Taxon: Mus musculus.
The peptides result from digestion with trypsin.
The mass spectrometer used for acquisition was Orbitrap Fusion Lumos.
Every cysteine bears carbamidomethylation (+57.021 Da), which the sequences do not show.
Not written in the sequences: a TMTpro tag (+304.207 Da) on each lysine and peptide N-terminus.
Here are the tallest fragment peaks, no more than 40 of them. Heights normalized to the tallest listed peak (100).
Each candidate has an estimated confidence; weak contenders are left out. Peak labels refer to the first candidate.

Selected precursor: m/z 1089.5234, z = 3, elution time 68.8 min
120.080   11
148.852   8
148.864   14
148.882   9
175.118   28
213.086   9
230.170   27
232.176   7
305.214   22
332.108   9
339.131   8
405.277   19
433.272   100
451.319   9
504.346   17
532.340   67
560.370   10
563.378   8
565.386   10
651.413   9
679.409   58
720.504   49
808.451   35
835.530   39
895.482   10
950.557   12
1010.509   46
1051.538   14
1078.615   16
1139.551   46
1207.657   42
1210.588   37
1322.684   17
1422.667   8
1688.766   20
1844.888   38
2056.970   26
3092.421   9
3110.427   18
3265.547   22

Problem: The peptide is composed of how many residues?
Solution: 23 residues long.

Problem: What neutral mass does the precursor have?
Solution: That works out to 3265.548 Da: (m/z − 1.00728) × 3.

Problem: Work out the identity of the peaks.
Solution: 175.118 is y1 +R, 720.504 is y3 +LK, 835.530 is y4 +D, 950.557 is y5 +D, 1078.615 is y6 +Q, 1207.657 is y7 +E, 1322.684 is y8 +D, 1844.888 is y13, 2056.970 is y15 +PD, 433.272 is b1 +Q, 532.340 is b2 +V, 679.409 is b3 +F, 808.451 is b4 +E, 895.482 is b5 +S, 1010.509 is b6 +D, 1139.551 is b7 +E, 1210.588 is b8 +A, 1422.667 is b10 +PD, 3092.421 is b22, 405.277 is a1, 504.346 is a2, 651.413 is a3, 213.086 is int PD, 332.108 is int ESD, 120.080 is immonium F, 305.214 is intact tag

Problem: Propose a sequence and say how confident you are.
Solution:
  QVFESDEAPDGSSYQDEQDDLKR - confident

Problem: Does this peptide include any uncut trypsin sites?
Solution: After K22; 1 in total.

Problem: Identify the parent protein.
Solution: Dedicator of cytokinesis protein 7 (Dock7, Q8R1A4), residues 156 to 178.

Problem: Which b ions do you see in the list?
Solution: b1, b2, b3, b4, b5, b6, b7, b8, b10 and b22.